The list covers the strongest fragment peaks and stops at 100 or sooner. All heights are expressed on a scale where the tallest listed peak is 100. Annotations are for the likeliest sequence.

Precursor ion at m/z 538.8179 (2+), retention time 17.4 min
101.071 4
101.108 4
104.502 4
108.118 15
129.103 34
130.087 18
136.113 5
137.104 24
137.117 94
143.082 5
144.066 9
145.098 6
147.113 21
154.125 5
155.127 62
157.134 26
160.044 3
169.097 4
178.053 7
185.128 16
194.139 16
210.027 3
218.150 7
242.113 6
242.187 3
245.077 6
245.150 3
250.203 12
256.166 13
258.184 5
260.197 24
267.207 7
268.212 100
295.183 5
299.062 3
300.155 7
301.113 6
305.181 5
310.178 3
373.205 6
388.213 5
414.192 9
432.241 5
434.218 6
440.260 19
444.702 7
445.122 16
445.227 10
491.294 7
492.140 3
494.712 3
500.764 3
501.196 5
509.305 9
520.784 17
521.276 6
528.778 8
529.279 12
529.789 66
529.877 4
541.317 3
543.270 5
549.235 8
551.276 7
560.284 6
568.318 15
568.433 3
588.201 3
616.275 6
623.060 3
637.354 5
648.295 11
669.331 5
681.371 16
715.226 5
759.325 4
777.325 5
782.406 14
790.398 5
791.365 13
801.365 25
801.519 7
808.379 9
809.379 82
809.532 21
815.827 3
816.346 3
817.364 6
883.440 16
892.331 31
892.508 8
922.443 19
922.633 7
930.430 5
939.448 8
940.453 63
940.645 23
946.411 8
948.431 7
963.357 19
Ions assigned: [(155.127, "y1 +K[+8.0142]"), (268.212, "y2 +L"), (440.260, "y4 +GD"), (568.318, "y5 +Q"), (194.139, "b2 +K[+8.0142]G"), (295.183, "b3 +T"), (137.117, "y1-H2O"), (250.203, "y2-H2O"), (101.071, "imm Q")]
Likeliest peptide: K[+8.0142]GTTLQGDLK[+8.0142]
Probability correct: 99%
Other contenders: none
Precursor error: +0.4 ppm; Cleavages seen: 6 of 9; Protein match: Superoxide dismutase [Mn] (sodA, P66828); Species: Escherichia coli

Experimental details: The origin of the sample is Escherichia coli. The digest was prepared with trypsin. Mass spectrometer LTQ Orbitrap Elite, fragmentation HCD.